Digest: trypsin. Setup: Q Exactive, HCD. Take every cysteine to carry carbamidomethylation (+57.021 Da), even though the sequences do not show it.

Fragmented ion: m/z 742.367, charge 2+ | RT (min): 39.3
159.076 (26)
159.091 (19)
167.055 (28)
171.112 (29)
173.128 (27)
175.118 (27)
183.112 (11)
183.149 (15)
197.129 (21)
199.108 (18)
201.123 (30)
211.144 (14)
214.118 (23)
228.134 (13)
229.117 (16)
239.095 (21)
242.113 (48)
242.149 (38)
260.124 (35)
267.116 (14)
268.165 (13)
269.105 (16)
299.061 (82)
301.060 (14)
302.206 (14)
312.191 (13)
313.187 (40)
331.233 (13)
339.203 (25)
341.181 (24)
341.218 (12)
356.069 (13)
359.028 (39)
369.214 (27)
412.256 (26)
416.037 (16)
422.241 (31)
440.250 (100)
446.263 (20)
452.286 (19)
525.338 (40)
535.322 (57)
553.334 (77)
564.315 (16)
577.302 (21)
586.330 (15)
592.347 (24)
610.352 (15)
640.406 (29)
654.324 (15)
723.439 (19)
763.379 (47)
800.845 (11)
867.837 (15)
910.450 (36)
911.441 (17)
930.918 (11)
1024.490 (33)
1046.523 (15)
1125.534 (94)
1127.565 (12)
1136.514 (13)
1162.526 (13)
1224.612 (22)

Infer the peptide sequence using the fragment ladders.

Taking the precursor at m/z 742.367 with its charge of 2+, we get a neutral mass of 1482.719 Da.

The y-ion series, read from the C-terminus, with a start of 19.018 (water plus a proton):
y ion 331.233: +312.215 = possibly R + R
y ion 446.263: +115.030 = D
y ion 577.302: +131.039 = M
y ion 763.379: +186.077 = W
y ion 910.450: +147.071 = F
y ion 1024.490: +114.040 = N
y ion 1125.534: +101.044 = T
y ion 1224.612: +99.078 = V
Gap from the last y ion to MH+: 259.11 = a gap consistent with C(+57.02) + V, or M + Q

b series | from N-terminus | start H+ (1.007):
b2 159.076: +158.069 = a gap consistent with A + S, or G + T
b3 260.124: +101.048 = T

Result: <gap 158.069>TVTNFWMD<gap 312.215>, incomplete where a mass is shown.

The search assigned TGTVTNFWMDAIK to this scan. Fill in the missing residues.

TG weighs 158.069, for the gap of 158.069.
AIK weighs 312.216, for the gap of 312.215.
Peptide mass: 1482.718 Da (calculated).

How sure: firm, 99%
Fragment annotation: 159.076 -> b2, 159.091 -> imm. W, 242.113 -> b3-H2O, 260.124 -> b3, 331.233 -> y3, 341.181 -> b4-H2O, 446.263 -> y4, 577.302 -> y5, 654.324 -> y11-H2O++, 763.379 -> y6, 910.450 -> y7, 1024.490 -> y8, 1125.534 -> y9, 1224.612 -> y10